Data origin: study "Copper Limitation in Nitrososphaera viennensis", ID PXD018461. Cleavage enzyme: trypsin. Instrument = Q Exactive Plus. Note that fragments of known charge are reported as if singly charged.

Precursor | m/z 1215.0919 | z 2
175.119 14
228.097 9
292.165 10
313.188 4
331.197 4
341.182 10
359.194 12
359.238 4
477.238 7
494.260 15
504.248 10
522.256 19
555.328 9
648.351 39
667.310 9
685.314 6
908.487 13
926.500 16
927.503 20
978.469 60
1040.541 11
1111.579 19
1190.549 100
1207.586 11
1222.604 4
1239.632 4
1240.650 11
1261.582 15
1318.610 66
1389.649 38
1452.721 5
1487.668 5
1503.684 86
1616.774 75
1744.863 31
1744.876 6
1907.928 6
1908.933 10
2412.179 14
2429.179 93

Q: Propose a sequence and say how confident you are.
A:
- ASSLYYKLNAGAPDGSADSMAALR (very high, 99%)

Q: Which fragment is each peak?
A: y(12) 1190.549; p 2429.179; y(16) 1503.684; y(17) 1616.774; y(14) 1318.610; y(10) 978.469; y(6) 648.351; y(15) 1389.649; y(18) 1744.863; b(10) 1111.579; b(5) 522.256; b(8) 926.500; a(5) 494.260; y(13) 1261.582; y(1) 175.119; b(8)-18 908.487; b(4) 359.194; b(9) 1040.541; YK internal 292.165; b(5)-18 504.248; b(4)-18 341.182; y(19) 13C 1908.933; b(3)-18 228.097; b(6)-18 667.310; y(19) 1907.928; b(6) 685.314; b(12) 1239.632; a(4) 331.197; y(3) 359.238; b(12)-17 1222.604

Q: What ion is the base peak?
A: mz=1190.549; ion=y(12); description=the last 12 residues (PDGSADSMAALR), charge 1+